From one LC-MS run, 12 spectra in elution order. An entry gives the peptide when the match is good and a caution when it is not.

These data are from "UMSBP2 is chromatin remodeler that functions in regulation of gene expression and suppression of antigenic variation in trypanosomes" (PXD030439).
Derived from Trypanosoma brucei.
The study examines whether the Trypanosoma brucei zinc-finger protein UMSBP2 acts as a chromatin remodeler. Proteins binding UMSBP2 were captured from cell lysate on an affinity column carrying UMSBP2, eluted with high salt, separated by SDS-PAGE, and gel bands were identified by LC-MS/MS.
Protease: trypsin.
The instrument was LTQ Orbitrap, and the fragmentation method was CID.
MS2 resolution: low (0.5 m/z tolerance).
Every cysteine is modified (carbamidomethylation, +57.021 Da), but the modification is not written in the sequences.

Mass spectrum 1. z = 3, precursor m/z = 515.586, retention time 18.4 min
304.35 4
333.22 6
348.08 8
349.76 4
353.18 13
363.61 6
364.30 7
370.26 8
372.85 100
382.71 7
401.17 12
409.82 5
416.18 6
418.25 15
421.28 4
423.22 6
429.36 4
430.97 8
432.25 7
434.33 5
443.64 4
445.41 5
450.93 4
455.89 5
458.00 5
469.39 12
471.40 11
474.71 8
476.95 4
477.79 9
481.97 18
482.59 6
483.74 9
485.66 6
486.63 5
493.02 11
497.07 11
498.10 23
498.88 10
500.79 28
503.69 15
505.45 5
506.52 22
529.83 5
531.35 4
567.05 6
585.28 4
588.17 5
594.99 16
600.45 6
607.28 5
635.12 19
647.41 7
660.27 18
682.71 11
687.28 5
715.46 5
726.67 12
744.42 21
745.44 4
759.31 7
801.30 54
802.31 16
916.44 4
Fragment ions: y7 647.41 | y8 +P 744.42 | y8^2+ 372.85 | y10 +GD 916.44 | b3 +KLQ 370.26 | b4 +V 469.39 | b7 +CGD 801.30 | b7^2+ 401.17 | b11^2+ 600.45 | b3-NH3 353.18 | y8 isotope 745.44 | b7 isotope 802.31
Candidate sequences:
1. KLQVCGDPDGEGAAK, probability 90%
From protein: Flagellar calcium-binding protein TB-44A (Q26678); Position in protein: 200-214

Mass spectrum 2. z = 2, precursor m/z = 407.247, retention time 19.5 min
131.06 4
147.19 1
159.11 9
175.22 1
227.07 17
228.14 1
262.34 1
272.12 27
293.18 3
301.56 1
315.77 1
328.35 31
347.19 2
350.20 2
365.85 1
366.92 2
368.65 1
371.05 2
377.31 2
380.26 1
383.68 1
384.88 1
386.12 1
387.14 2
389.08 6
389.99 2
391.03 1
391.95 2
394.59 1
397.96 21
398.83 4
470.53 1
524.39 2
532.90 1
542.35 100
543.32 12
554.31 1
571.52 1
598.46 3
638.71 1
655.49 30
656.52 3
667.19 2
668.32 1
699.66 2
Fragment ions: y5 542.35 | y6 +L 655.49 | y6^2+ 328.35 | b2 +SA 159.11 | b3 +L 272.12 | a2 131.06 | p-H2O^2+ 397.96 | y5 isotope 543.32 | y6 isotope 656.52
Candidate sequences:
1. SALPAVQK, probability 85%
2. something unlisted, probability 15%

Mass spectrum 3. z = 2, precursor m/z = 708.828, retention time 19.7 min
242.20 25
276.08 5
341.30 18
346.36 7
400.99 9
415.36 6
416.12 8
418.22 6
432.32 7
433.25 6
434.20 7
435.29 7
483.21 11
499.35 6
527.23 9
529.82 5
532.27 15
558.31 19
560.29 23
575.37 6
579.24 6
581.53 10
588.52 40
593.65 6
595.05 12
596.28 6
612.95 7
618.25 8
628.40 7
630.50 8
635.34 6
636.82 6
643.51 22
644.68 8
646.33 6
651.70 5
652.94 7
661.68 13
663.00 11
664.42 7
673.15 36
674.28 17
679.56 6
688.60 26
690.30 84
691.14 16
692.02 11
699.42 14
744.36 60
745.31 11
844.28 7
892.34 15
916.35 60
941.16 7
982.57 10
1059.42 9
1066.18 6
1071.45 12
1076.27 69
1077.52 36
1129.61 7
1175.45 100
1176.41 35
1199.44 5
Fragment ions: y4 346.36 | y6 +GE 532.27 | y8 +PD 744.36 | y10 +GD 916.35 | y11 +C 1076.27 | y12 +V 1175.45 | y12^2+ 588.52 | b2 +LQ 242.20 | b3 +V 341.30 | b5 +CG 558.31 | b6 +D 673.15 | b10 1071.45 | b12 +GA 1199.44 | y11-NH3 1059.42 | y13-H2O^2+ 643.51 | b4-H2O 483.21 | b6 isotope 674.28 | y8 isotope 745.31 | y12 isotope 1176.41
Candidate sequences:
1. LQVCGDPDGEGAAK, probability 99%
From protein: Flagellar calcium-binding protein TB-44A (Q26678); Position in protein: 201-214

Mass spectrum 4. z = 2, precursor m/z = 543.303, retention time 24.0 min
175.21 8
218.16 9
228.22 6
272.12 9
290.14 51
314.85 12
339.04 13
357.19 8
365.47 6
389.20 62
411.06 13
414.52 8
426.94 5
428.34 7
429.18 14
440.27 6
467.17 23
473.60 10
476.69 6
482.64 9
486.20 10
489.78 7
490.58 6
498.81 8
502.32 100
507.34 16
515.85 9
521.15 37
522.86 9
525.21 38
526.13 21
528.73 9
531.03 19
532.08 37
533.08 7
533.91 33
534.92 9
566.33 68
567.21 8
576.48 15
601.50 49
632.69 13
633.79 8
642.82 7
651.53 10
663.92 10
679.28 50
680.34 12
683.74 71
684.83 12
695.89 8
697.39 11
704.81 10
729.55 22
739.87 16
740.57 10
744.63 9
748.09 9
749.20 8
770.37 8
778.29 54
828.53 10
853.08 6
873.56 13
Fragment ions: y1 +R 175.21 | y2 +D 290.14 | y3 +V 389.20 | y4 +L 502.32 | y5 +V 601.50 | y6 +Q 729.55 | y6^2+ 365.47 | y7 +V 828.53 | b3 +EQV 357.19 | b6 +QVL 697.39 | y2-H2O 272.12 | b4-H2O 467.17 | b5-H2O 566.33 | b5-H2O isotope 567.21
Candidate sequences:
1. EQVQVLVDR, probability 99%
From protein: Phosphoinositide-binding protein, putative (Tb09.211.4240, Q38D86); Position in protein: 211-219

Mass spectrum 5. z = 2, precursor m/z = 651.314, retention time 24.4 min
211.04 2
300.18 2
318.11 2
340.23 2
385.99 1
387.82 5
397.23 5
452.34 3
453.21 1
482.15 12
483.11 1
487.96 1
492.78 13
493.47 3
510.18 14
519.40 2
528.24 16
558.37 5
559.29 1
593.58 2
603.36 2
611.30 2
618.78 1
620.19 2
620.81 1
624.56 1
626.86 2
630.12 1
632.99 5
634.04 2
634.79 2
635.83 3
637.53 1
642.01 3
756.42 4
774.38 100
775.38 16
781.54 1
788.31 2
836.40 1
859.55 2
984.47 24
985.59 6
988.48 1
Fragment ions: y5 519.40 | y8 +PGT 774.38 | y8^2+ 387.82 | y10 +PI 984.47 | y10^2+ 492.78 | y11^2+ +M 558.37 | b3 +EGM 318.11 | b5 +PI 528.24 | y6-NH3 603.36 | y8-H2O 756.42 | b4-H2O 397.23 | b5-H2O 510.18 | y8 isotope 775.38 | y10 isotope 985.59
Candidate sequences:
1. EGMPIPGTGGTER, probability 90%
From protein: Chaperone protein DnaJ, putative (30J2.30, Q585V4); Position in protein: 308-320

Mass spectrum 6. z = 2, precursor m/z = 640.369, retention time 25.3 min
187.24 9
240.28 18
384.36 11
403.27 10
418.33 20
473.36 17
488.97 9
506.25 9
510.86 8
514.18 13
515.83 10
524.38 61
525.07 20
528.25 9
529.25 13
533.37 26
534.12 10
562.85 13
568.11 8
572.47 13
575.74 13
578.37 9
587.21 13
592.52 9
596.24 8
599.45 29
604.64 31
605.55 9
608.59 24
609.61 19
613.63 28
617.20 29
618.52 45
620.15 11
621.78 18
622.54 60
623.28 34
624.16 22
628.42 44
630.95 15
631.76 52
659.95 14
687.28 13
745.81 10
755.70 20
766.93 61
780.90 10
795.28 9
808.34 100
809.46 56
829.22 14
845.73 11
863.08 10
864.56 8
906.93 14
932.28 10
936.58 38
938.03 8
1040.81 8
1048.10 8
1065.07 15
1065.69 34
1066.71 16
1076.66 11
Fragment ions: y4 418.33 | y7 +YVQ 808.34 | y8 +K 936.58 | y9 +E 1065.69 | y9^2+ 533.37 | b9 1076.66 | a2 or y2-NH3 187.24 | p-H2O^2+ 631.76 | y7 isotope 809.46 | y9 isotope 1066.71
Candidate sequences:
1. TIEKYVQTIGK, probability 98%

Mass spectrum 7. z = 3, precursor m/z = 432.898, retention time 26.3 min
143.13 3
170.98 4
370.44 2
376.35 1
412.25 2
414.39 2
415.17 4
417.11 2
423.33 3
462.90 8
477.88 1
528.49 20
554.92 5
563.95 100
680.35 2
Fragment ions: y6^2+ 412.25 | y7^2+ +T 462.90 | y8^2+ +M 528.49 | y9^2+ +A 563.95 | b2 +GL 170.98 | y9-H2O^2+ 554.92 | a2 143.13
Candidate sequences:
1. GLAMTYSELRR, probability 90%

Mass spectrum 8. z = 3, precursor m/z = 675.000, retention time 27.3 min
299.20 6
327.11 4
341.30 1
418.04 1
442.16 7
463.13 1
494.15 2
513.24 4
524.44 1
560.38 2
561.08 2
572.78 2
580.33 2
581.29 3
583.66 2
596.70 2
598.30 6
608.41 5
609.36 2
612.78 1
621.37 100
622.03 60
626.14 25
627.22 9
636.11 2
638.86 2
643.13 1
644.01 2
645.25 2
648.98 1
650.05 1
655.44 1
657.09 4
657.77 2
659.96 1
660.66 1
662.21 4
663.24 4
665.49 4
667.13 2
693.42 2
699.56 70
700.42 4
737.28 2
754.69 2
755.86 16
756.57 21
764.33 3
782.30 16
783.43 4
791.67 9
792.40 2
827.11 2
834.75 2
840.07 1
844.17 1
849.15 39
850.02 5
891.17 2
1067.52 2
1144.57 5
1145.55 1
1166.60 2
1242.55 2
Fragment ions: y10 1144.57 | y11^2+ +P 621.37 | y13^2+ +GV 699.56 | y14^2+ +L 755.86 | y15^2+ +A 791.67 | y16^2+ +D 849.15 | b2 +YY 327.11 | b3 +D 442.16 | b5 +AL 626.14 | b7 +GV 782.30 | b11^2+ 581.29 | b7-H2O 764.33 | a2 299.20 | a5 598.30 | b5 isotope 627.22 | b7 isotope 783.43 | y10 isotope 1145.55
Candidate sequences:
1. YYDALGVPPNASEDDIKR, probability 90%
From protein: Chaperone protein DnaJ, putative (30J2.30, Q585V4); Position in protein: 11-28

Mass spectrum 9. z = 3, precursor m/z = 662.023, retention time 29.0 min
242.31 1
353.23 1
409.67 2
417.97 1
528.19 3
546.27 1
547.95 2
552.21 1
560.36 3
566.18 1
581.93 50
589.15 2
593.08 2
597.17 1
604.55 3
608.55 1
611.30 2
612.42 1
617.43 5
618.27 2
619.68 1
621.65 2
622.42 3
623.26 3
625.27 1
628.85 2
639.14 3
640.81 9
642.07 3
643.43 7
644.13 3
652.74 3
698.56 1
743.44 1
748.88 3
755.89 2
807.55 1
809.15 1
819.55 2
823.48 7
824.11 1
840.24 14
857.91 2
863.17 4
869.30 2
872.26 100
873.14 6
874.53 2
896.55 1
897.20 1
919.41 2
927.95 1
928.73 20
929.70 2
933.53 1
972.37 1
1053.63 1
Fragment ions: y4 528.19 | y10^2+ 617.43 | y14^2+ 823.48 | y15^2+ +P 872.26 | y15^3+ 581.93 | y16^2+ +L 928.73
Candidate sequences:
1. KLPPTVDTYALKEM(ox)FSK, probability 90%
From protein: Polyadenylate-binding protein (Tb09.211.2150, Q38DU2); Position in protein: 102-118

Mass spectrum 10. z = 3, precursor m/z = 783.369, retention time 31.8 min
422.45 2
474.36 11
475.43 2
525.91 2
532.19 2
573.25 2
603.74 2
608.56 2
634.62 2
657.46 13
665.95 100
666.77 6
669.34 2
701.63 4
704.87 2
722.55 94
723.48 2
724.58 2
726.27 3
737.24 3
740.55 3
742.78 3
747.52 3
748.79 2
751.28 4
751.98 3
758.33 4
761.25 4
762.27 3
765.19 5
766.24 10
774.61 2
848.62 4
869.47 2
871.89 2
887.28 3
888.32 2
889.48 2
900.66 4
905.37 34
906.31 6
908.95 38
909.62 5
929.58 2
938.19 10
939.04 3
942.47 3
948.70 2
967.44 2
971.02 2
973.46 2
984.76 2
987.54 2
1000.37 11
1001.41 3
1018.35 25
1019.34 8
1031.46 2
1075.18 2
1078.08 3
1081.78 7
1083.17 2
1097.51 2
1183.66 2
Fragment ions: y4 474.36 | y7 +M(ox)QV 848.62 | y12^2+ 665.95 | y13^2+ +L 722.55 | y16^2+ +PFE 908.95 | y19^2+ +SEE 1081.78 | b8 905.37 | b9 +L 1018.35 | b17^2+ 938.19 | b9-H2O 1000.37 | y4 isotope 475.43 | b8 isotope 906.31 | b9-H2O isotope 1001.41 | b9 isotope 1019.34
Candidate sequences:
1. SVSEEPFELPDGNVM(ox)QVGNQR, probability 90%

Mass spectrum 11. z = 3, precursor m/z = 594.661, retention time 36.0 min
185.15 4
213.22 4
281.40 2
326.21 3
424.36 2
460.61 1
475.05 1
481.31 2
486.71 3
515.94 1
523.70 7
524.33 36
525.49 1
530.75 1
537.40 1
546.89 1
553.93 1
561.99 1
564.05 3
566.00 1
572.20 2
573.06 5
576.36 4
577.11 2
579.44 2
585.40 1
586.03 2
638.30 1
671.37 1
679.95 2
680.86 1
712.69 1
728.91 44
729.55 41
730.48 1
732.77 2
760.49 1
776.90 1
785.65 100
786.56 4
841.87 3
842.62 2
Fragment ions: none
Candidate sequences: no reliable match

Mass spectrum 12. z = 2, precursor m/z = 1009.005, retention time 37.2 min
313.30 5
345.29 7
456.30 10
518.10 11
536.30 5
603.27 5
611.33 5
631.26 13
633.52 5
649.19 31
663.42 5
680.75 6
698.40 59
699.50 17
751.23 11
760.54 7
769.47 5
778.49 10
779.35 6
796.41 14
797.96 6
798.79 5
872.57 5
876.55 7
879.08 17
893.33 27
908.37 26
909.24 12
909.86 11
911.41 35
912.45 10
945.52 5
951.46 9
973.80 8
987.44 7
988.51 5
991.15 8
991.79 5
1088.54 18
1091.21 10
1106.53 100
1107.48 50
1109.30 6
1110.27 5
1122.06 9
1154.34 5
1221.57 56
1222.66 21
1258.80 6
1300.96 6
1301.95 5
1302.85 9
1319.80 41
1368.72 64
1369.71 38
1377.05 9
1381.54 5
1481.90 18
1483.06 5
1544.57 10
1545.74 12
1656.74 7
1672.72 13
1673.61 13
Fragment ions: y3 +PTK 345.29 | y6 +PQQ 698.40 | y8 +PL 908.37 | y10 +PT 1106.53 | y11 +D 1221.57 | y11^2+ 611.33 | y12 +F 1368.72 | y13 +I 1481.90 | y15^2+ +FD 872.57 | b5 536.30 | b6 +I 649.19 | b7 +F 796.41 | b8 +D 911.41 | b10 +PT 1109.30 | b12 +PL 1319.80 | b14 +PQ 1544.57 | b15 +Q 1672.72 | y4-NH3 456.30 | y10-H2O 1088.54 | b5-H2O 518.10 | b6-H2O 631.26 | b7-H2O 778.49 | b8-H2O 893.33 | y6 isotope 699.50 | b7-H2O isotope 779.35 | y8 isotope 909.24 | b8 isotope 912.45 | y10 isotope 1107.48 | b10 isotope 1110.27 | y11 isotope 1222.66 | y12 isotope 1369.71 | y13 isotope 1483.06 | b14 isotope 1545.74 | b15 isotope 1673.61
Candidate sequences:
1. SGEFDIFDPTPLPQQPTK, probability 99%
From protein: Flagellum targeting protein kharon1 (Tb10.6k15.1500, Q38A80); Position in protein: 309-326